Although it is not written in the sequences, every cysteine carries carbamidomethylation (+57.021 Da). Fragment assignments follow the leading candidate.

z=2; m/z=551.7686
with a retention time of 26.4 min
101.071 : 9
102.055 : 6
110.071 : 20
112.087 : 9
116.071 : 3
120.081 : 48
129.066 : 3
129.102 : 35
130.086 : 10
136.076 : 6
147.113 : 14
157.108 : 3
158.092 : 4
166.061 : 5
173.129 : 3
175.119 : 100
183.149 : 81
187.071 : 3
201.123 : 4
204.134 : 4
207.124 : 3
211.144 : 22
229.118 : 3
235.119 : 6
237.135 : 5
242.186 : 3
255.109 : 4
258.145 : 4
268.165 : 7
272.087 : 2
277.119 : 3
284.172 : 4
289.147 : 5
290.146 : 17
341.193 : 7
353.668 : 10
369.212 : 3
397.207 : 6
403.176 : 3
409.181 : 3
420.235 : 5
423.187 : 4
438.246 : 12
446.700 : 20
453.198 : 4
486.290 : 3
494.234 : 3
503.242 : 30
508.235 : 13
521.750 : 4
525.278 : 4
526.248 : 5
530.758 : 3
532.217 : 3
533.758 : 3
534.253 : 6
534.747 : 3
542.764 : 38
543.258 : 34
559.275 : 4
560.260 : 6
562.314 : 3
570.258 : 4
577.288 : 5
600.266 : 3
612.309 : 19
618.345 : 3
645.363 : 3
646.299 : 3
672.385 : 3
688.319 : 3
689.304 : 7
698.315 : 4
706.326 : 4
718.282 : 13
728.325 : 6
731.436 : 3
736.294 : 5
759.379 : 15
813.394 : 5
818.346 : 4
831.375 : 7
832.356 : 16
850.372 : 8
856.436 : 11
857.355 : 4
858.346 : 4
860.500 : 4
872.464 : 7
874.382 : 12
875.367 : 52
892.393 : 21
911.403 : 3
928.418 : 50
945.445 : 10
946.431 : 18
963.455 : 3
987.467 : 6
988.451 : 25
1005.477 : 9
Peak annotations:
102.055 → imm(E)
112.087 → imm(R-NH3)
157.108 → y1-H2O
158.092 → y1-NH3
175.119 → y1
183.149 → a2
187.071 → int. GE
211.144 → b2
268.165 → b3
289.147 → y4++
290.146 → y2
353.668 → y5++
369.212 → a4
397.207 → b4
403.176 → int. MRD
409.181 → y6-H2O++
446.700 → y7++
494.234 → y8-H2O++
503.242 → y8++
508.235 → b5-H2O
526.248 → b5
532.217 → int. EMRD
542.764 → parent-H2O++
543.258 → parent-NH3++
559.275 → y4-H2O
560.260 → y4-NH3
577.288 → y4
688.319 → y5-H2O
689.304 → y5-NH3
706.326 → y5
813.394 → b7
818.346 → y6-NH3
874.382 → y7-H2O
875.367 → y7-NH3
892.393 → y7
928.418 → b8
987.467 → y8-H2O
988.451 → y8-NH3
1005.477 → y8
Possible peptides: {"PLGEEMRDR": "firm, 99%"}
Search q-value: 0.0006

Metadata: Organisms in this study: Homo sapiens and Mycobacterium tuberculosis H37Rv. Sample details: material: exhaled breath condensate; extract: total protein, trypsin digest. For digestion, trypsin was used. The measurements were made on Q Exactive HF-X.